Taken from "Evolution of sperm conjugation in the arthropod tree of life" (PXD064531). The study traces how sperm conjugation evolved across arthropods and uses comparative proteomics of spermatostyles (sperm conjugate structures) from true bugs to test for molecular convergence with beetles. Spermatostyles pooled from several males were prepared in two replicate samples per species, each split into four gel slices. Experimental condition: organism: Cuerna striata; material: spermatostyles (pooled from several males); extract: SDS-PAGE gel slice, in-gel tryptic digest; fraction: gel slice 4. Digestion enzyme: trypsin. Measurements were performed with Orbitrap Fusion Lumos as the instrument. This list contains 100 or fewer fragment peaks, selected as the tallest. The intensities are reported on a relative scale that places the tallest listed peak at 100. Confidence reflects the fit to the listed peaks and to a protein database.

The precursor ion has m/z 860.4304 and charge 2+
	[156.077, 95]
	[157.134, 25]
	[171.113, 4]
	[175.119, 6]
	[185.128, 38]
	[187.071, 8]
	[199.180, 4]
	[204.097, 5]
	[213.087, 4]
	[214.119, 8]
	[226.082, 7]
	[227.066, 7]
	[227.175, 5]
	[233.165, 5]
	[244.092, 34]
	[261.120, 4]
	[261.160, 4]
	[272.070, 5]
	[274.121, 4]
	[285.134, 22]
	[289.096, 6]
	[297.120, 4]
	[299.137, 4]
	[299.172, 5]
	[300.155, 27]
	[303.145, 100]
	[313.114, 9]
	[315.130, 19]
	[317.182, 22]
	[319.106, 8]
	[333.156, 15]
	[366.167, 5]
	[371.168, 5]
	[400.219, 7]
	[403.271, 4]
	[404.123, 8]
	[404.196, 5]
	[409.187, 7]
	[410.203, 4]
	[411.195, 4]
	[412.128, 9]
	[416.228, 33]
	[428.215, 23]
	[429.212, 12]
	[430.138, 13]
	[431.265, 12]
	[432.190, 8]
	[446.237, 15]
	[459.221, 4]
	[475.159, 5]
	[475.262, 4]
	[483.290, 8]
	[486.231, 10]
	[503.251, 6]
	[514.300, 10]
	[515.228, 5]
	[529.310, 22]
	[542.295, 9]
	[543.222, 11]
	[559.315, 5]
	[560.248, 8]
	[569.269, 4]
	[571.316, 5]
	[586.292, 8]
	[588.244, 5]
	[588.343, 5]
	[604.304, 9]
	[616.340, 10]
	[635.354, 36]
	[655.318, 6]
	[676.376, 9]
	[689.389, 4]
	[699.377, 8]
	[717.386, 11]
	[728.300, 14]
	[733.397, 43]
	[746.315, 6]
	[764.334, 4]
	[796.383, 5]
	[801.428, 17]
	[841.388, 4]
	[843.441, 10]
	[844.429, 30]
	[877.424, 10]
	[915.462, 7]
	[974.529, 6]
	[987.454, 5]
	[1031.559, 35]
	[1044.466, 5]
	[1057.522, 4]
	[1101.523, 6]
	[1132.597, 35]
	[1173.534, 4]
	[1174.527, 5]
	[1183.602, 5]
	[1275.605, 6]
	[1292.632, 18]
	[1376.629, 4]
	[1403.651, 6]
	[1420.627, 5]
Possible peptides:
1. LADQC[+57.0215]TGLQGFLIFH - very strong
Calculated mass: 1718.8450 Da; Cleavages seen: 12 of 14; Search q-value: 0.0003; Neutral mass: 1718.846 Da; Specificity: one end was not made by the enzyme; Residues whose order the peaks leave open: L1-A2, L8-Q9
Labelled peaks:
m/z 156.077: y1
m/z 303.145: y2
m/z 416.228: y3
m/z 529.310: y4
m/z 676.376: y5
m/z 733.397: y6
m/z 974.529: y8
m/z 1031.559: y9
m/z 1132.597: y10
m/z 1292.632: y11
m/z 185.128: b2
m/z 300.155: b3
m/z 428.215: b4
m/z 588.244: b5
m/z 746.315: b7
m/z 987.454: b9
m/z 1044.466: b10
m/z 285.134: y2-H2O
m/z 844.429: y7-NH3
m/z 1275.605: y11-NH3
m/z 1403.651: y12-NH3
m/z 410.203: b4-H2O
m/z 411.195: b4-NH3
m/z 728.300: b7-H2O
m/z 841.388: b8-H2O
m/z 1173.534: b11-H2O
m/z 1174.527: b11-NH3
m/z 157.134: a2
m/z 400.219: a4
m/z 560.248: a5
m/z 171.113: internal-GL
m/z 187.071: internal-AD
m/z 199.180: internal-LI-CO
m/z 227.175: internal-LI
m/z 233.165: internal-FL-CO
m/z 244.092: internal-DQ
m/z 261.160: internal-FL
m/z 289.096: internal-QC[+57.0215]
m/z 299.172: internal-GLQ
m/z 315.130: internal-ADQ
m/z 319.106: internal-C[+57.0215]TG
m/z 333.156: internal-QGF
m/z 404.123: internal-DQC[+57.0215]
m/z 431.265: internal-GFLI
m/z 432.190: internal-C[+57.0215]TGL
m/z 446.237: internal-LQGF
m/z 475.159: internal-ADQC[+57.0215]